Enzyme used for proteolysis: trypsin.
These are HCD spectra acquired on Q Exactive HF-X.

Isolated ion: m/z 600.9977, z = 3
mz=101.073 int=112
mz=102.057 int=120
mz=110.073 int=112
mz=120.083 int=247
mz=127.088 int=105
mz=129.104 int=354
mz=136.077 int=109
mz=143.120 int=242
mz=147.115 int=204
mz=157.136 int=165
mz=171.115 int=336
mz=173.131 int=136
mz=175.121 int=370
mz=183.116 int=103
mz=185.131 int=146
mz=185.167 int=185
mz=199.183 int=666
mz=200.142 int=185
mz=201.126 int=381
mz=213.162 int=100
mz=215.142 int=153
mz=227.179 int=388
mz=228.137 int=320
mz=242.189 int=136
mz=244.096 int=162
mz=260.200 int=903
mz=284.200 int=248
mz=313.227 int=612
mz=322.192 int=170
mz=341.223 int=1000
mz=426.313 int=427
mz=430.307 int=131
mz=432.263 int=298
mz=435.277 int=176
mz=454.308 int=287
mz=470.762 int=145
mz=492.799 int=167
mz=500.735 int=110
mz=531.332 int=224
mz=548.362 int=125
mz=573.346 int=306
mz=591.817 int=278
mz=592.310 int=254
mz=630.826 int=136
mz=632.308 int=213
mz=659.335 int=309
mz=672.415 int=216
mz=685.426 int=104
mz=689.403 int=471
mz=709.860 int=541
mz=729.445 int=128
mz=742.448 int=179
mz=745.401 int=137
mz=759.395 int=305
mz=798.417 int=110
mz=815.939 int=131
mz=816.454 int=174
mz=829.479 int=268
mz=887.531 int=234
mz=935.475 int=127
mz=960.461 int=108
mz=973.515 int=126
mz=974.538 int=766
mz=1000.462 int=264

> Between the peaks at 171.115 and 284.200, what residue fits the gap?
Here the gap is 113.085, a match for leucine or isoleucine (L/I) with its residue mass of 113.084.

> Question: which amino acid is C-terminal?
It is arginine (R).

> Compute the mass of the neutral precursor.
In daltons, 1799.971, from (m/z − 1.00728) × 3.

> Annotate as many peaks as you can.
175.121 → y1 +R
798.417 → y7
935.475 → y8 +H
630.826 → y11 2+ +PVE
659.335 → y12 2+ +G
709.860 → y13 2+ +T
759.395 → y14 2+ +V
815.939 → y15 2+ +I
171.115 → b2 +VA
284.200 → b3 +I
745.401 → b15 2+
143.120 → a2
102.057 → immonium E
110.073 → immonium H

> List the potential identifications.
{"VAIVTGPVEHAINGMHR": "99%"}

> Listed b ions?
b2, b3 and b15.

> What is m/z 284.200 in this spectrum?
m/z 284.200 represents b3, namely the first 3 residues (VAI), charge 1+.